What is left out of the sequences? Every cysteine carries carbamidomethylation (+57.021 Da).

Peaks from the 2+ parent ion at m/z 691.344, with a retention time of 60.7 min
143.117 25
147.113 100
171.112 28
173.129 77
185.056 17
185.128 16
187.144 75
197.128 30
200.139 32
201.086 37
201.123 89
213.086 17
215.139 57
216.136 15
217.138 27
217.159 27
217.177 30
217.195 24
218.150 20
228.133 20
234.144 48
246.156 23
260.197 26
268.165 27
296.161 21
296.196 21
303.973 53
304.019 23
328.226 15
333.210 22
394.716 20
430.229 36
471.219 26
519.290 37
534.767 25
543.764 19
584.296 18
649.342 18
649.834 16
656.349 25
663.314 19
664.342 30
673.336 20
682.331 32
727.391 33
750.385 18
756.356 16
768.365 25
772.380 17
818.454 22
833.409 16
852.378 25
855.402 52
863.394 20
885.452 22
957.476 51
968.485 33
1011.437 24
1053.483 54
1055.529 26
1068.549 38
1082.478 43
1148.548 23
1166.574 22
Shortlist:
  [Gln->pyro-Glu]-QLAETEAHWVSK (confident)
Chemical formula: C62H92N16O20 | Calculated monoisotopic mass: 1380.6674 Da | Explained intensity: 27% | Observed mass: 1380.673 Da | Order taken from the database: Q1-A3, T5-E6
Marked peaks:
147.11: y1
197.13: a2
216.14: y2-H2O
234.14: y2
268.17: a3
296.16: b3
333.21: y3
519.29: y4
534.77: y9-H2O++
543.76: y9++
656.35: y5
682.33: parent-H2O++
727.39: y6
863.39: b8
957.48: y8
1148.55: b10

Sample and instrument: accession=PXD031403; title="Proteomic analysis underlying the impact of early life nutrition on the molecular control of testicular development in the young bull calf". The sample material stems from Bos taurus. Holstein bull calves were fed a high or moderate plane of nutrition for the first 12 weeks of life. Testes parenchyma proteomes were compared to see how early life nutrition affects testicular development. Conditions of this sample: material: testes parenchyma. The proteins were cleaved with trypsin. Peptides were fragmented with HCD and the spectra were recorded on Q Exactive.